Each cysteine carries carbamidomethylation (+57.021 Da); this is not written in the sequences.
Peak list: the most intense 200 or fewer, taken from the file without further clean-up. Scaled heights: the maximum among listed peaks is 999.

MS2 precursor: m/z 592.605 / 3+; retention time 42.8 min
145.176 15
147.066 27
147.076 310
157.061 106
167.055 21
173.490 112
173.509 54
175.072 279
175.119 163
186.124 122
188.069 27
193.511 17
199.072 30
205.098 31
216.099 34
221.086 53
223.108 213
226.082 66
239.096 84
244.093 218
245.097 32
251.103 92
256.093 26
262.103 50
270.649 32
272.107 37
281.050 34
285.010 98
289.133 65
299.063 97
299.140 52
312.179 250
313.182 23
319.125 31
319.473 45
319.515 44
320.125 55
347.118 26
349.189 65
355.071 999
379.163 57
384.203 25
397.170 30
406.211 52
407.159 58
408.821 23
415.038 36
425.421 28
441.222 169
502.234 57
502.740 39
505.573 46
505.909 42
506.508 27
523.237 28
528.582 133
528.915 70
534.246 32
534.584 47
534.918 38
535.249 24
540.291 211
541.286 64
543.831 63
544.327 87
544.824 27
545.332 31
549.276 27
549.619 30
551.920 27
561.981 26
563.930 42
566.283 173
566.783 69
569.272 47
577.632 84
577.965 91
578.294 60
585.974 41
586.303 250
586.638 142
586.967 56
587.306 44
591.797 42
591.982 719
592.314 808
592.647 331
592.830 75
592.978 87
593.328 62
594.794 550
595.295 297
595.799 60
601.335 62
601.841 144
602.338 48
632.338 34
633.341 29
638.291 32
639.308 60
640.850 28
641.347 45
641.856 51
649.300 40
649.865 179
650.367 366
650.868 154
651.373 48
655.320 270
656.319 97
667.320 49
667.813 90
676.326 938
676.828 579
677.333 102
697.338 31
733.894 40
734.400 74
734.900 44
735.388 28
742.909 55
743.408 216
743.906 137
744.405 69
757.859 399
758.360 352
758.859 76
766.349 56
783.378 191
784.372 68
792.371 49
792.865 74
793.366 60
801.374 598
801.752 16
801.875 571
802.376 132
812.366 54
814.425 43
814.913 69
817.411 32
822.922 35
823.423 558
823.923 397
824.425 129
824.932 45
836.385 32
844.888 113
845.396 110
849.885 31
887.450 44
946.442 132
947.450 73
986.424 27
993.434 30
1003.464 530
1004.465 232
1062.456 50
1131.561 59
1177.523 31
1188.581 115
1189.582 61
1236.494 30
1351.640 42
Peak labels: y1 = 175.12, y2 = 312.18, y3 = 441.22, y4 = 540.29, y4++ = 270.65, y5 = 655.32, y6 = 783.38, y7 = 946.44, y8 = 1003.46, y8++ = 502.23, y9 = 1131.56, y9++ = 566.28, y10 = 1188.58, y10++ = 594.79, y11 = 1351.64, y11++ = 676.33, y12++ = 757.86, y12+++ = 505.57, y13++ = 801.37, y13+++ = 534.58, y14++ = 844.89, b2 = 175.07, b3 = 262.10, b9 = 993.43, y5-NH3 = 638.29, y6-NH3 = 766.35, y11-H2O++ = 667.32, y11-NH3++ = 667.81, y13-H2O++ = 792.37, y13-NH3++ = 792.87, y14-NH3++ = 836.39, b2-H2O = 157.06, b3-H2O = 244.09, b4-H2O = 407.16, b8-H2O = 812.37, a2 = 147.08, int(GK) = 186.12, int(SY-CO) = 223.11, int(SY) = 251.10, int(YGK) = 349.19, int(YGKG) = 406.21, b3-H2O isotope = 245.10, y2 isotope = 313.18, y8++ isotope = 502.74, y12+++ isotope = 505.91, y13+++ isotope = 534.92, y13+++ 2nd isotope = 535.25, y9++ isotope = 566.78, y10++ isotope = 595.30, y10++ 2nd isotope = 595.80, y5 isotope = 656.32, y11++ isotope = 676.83, y11++ 2nd isotope = 677.33, y12++ isotope = 758.36, y12++ 2nd isotope = 758.86, y13-NH3++ isotope = 793.37, y13++ isotope = 801.88, y13++ 2nd isotope = 802.38, y14++ isotope = 845.40, y7 isotope = 947.45, y8 isotope = 1004.47, y10 isotope = 1189.58
Best hit: SSSYYGKGYQDVEHR, 99%
Calculated mass: 1774.7911 Da
Cleavages seen: 14 of 14
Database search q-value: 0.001
Observed mass: 1774.793 Da
Specificity: one end was not made by the enzyme
Order not shown by the fragments: none

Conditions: Cleaved with trypsin. The technique used to fragment the peptides was HCD.